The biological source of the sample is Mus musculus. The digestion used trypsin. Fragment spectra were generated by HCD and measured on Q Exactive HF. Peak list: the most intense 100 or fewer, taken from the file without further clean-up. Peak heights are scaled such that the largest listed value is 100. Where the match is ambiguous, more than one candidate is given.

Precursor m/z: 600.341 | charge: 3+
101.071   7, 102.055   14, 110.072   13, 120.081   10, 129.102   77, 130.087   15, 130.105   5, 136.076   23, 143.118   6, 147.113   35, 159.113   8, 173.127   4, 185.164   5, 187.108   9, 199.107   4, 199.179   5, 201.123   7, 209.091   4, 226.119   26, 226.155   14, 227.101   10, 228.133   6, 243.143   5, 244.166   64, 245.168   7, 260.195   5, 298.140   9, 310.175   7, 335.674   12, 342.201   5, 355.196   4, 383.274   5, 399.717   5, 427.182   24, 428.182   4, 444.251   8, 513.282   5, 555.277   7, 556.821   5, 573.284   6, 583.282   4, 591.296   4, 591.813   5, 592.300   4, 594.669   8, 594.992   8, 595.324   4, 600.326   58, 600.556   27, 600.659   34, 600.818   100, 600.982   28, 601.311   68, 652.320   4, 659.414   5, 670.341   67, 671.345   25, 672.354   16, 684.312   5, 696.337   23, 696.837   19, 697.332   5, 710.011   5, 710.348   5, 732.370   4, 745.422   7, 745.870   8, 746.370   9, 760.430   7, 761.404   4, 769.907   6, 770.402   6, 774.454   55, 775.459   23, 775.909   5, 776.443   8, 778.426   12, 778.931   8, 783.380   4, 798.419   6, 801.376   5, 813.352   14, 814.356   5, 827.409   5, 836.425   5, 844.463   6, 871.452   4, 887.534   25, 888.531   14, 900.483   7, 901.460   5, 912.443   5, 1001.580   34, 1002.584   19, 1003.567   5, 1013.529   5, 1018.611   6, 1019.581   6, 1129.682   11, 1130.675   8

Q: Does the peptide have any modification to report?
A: No, none.

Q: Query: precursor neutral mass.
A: 1798.001 Da, from (m/z − 1.00728) × 3.

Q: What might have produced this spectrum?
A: LLRIYDLNKPEAEPK
Confidence: high

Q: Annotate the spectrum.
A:
102.055: Imm-E
129.102: y1-H2O+
130.087: y1-NH3+
130.105: y1-H2O+ 13C
136.076: Imm-Y
147.113: y1+
187.108: y3++
199.107: int PE-CO
199.179: a2+
209.091: int PE-H2O
226.155: y2-H2O+
227.101: int PE
228.133: int LN
243.143: int NK
244.166: y2+
245.168: y2+ 13C
298.140: int PEA
335.674: y6++
355.196: y3-H2O+
383.274: b3+
399.717: y7++
427.182: int PEAE
428.182: int PEAE 13C
444.251: y4+
513.282: y9++
555.277: y5-H2O+
556.821: b9-NH3++
573.284: y5+
594.669: precursor-NH3+++
652.320: y11++
659.414: b5+
670.341: y6+
671.345: y6+ 13C
672.354: y6+ 13C2
769.907: b13-NH3++
770.402: b13-NH3++ 13C
774.454: b6+
775.459: b6+ 13C
778.426: b13++
778.931: b13++ 13C
887.534: b7+
888.531: b7+ 13C
1001.580: b8+
1002.584: b8+ 13C
1129.682: b9+
1130.675: b9+ 13C

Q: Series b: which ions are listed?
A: b3, b5, b6, b7, b8, b9 and b13.